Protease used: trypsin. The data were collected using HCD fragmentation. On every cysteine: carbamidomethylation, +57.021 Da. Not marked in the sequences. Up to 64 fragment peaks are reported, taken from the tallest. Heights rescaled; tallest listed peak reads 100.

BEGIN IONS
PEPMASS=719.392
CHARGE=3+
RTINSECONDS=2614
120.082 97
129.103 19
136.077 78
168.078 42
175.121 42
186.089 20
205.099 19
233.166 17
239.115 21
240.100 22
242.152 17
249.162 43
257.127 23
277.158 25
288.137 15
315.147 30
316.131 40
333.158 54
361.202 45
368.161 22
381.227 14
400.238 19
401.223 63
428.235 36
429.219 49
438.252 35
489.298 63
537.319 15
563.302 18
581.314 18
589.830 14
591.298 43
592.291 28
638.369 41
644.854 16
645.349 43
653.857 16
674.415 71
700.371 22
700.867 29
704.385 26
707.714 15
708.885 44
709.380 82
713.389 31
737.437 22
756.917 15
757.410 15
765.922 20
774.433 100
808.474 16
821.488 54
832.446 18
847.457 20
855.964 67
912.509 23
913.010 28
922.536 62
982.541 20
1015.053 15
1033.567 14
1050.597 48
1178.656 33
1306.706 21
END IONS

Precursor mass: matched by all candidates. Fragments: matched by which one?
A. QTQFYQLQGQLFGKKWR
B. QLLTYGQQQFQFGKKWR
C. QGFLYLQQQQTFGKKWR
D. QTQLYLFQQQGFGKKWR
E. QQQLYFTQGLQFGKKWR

Answer C: QGFLYLQQQQTFGKKWR.

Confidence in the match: near certain
Marked peaks: 175.121 y1, 361.202 y2, 489.298 y3, 674.415 y5, 821.488 y6, 922.536 y7, 1050.597 y8, 1178.656 y9, 589.830 y9²⁺, 1306.706 y10, 653.857 y10²⁺, 774.433 y12²⁺, 855.964 y13²⁺, 912.509 y14²⁺, 186.089 b2, 333.158 b3, 1033.567 y8-NH3, 581.314 y9-NH3²⁺, 644.854 y10-H2O²⁺, 645.349 y10-NH3²⁺, 708.885 y11-H2O²⁺, 709.380 y11-NH3²⁺, 765.922 y12-NH3²⁺, 847.457 y13-NH3²⁺, 168.078 b2-H2O, 315.147 b3-H2O, 316.131 b3-NH3, 428.235 b4-H2O, 429.219 b4-NH3, 591.298 b5-H2O, 704.385 b6-H2O, 832.446 b7-H2O, 713.389 precursor-H2O³⁺, 205.099 GF internal, 242.152 LQ internal, 249.162 LY-CO internal, 257.127 QQ internal, 277.158 LY internal, 120.082 immonium F, 136.077 immonium Y, 913.010 y14²⁺ 13C